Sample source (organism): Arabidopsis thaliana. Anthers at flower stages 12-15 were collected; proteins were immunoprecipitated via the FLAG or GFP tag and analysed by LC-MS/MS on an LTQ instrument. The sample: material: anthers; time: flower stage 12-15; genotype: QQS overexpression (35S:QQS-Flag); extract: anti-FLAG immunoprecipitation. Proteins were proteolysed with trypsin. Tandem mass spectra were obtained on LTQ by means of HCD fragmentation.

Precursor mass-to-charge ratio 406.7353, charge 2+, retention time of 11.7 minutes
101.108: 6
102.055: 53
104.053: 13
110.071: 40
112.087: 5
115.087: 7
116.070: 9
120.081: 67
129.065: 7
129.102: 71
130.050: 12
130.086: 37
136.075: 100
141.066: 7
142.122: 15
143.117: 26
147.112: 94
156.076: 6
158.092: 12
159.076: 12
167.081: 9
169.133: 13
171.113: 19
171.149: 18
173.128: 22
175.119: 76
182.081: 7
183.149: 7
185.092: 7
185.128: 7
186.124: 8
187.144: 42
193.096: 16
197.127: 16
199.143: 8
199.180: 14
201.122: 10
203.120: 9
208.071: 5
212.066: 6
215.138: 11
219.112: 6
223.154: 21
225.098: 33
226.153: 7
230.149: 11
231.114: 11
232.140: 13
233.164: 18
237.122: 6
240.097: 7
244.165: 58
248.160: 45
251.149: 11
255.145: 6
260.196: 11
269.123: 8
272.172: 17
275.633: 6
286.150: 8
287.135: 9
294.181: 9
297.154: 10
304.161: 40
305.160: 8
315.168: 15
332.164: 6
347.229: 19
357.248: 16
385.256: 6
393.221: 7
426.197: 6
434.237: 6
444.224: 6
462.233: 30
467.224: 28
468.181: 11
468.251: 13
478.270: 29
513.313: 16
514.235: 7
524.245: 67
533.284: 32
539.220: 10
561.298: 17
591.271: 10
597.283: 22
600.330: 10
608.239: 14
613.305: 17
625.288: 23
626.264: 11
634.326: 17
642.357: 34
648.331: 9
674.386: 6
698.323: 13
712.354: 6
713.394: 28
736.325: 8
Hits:
  VAEQLPR | high
Mods: none; Chemical formula: C35H61N11O11; Calculated monoisotopic mass: 811.4552 Da; Precursor error: +1.0 ppm; Share of listed intensity explained: 16%; Bonds covered: 6 of 6; Precursor neutral mass: 811.456 Da; Termini: one end was not made by the enzyme; Stretches of unproven order: none
Annotated peaks:
immonium E 102.06
immonium R-NH3 112.09
a2 143.12
y1-NH3 158.09
b2 171.11
y1 175.12
y2-NH3 255.15
y2 272.17
y3 385.26
y4 513.31
y5 642.36
y6 713.39